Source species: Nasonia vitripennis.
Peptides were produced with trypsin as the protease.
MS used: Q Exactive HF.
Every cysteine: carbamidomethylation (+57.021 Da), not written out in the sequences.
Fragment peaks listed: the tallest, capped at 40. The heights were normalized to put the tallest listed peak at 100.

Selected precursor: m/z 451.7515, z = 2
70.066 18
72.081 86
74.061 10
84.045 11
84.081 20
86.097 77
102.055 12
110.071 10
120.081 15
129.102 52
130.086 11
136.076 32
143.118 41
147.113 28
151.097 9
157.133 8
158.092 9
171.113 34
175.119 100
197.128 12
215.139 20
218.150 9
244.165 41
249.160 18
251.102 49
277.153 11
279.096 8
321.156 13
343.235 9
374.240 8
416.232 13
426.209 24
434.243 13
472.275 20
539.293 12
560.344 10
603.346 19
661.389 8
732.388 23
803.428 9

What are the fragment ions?
V immonium (72.081) | E-H2O immonium (84.045) | L/I immonium (86.097) | E immonium (102.055) | a2+ (143.118) | y1-NH3+ (158.092) | b2+ (171.113) | y1+ (175.119) | y5+ (603.346) | y6+ (732.388) | y7+ (803.428)

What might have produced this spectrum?
VAESELVR 99%

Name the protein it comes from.
E3 ubiquitin protein ligase (A0A7M7HCZ5), residues 599 to 606 (shared; other genes: 3).